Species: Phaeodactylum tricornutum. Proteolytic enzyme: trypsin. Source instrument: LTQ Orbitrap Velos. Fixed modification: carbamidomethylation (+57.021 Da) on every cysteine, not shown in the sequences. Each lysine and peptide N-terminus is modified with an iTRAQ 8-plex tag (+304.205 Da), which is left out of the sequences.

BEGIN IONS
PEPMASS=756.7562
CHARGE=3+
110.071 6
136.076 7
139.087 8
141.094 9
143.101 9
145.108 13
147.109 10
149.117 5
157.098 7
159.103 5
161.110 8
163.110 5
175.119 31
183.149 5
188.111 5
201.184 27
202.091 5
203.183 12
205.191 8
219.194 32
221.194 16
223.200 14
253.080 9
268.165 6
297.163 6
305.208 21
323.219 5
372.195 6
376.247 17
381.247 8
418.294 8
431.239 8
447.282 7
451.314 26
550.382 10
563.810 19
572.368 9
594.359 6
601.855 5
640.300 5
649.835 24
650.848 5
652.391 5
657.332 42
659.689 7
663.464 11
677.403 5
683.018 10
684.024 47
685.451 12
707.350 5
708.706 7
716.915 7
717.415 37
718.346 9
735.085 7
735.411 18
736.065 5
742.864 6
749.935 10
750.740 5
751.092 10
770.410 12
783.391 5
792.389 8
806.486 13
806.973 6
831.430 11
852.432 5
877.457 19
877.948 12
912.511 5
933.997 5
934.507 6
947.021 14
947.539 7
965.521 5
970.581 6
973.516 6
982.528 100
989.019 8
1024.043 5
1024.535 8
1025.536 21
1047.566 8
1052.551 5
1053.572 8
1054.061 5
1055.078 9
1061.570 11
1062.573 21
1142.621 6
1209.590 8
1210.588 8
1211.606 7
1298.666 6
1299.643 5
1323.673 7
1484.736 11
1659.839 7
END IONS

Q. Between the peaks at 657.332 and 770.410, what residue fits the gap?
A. Gap: 113.078 | Match: leucine or isoleucine (L/I) | Residue mass: 113.084

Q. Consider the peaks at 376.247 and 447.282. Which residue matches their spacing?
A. Gap 71.035: alanine (A), residue mass 71.037.

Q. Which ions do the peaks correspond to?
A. 175.119 = y1, 431.239 = y4, 657.332 = y6, 770.410 = y7, 601.855 = y8(2+), 652.391 = y9(2+), 947.021 = y14(2+), 376.247 = b1, 447.282 = b2, 594.359 = b3, 852.432 = b5, 965.521 = b6, 749.935 = b8(2+), 806.486 = b9(2+), 640.300 = y6-NH3, 751.092 = precursor-NH3(3+)

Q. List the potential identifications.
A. AAFEELTKLPEAQGR 0.90

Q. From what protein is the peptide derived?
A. 5-oxoprolinase (PTTT1_LOCUS31126, A0A8J9SC64), residues 437 to 451.

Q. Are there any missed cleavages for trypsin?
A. Number missed: 1, directly after K8.